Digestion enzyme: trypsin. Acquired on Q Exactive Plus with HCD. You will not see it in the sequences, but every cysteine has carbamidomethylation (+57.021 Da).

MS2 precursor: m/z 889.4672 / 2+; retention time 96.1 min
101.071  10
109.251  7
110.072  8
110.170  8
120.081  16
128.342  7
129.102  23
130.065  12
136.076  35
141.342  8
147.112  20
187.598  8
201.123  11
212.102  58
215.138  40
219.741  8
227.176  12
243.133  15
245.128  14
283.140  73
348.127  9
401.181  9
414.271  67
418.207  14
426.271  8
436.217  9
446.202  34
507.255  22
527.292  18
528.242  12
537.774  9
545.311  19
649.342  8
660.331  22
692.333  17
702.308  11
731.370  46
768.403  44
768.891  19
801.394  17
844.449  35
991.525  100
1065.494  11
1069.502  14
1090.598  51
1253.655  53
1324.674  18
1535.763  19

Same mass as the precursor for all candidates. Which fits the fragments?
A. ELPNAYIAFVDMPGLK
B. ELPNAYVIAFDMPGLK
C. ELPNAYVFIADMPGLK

Which one? C, ELPNAYVFIADMPGLK. Match counts for b and y ions: 10 for A, 11 for B and 13 for C.

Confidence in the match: high, 99%
Annotated peaks:
- immonium F, 120.081
- y1-18, 129.102
- immonium Y, 136.076
- y1, 147.112
- internal-PN, 212.102
- a2, 215.138
- b2, 243.133
- internal-PNA, 283.140
- y4, 414.271
- b4-18, 436.217
- internal-PNAY, 446.202
- b5-18, 507.255
- y5, 545.311
- y6, 660.331
- internal-PNAYVF, 692.333
- y7, 731.370
- y14^2, 768.403
- y8, 844.449
- y9, 991.525
- y10, 1090.598
- y11, 1253.655
- y12, 1324.674
- y14, 1535.763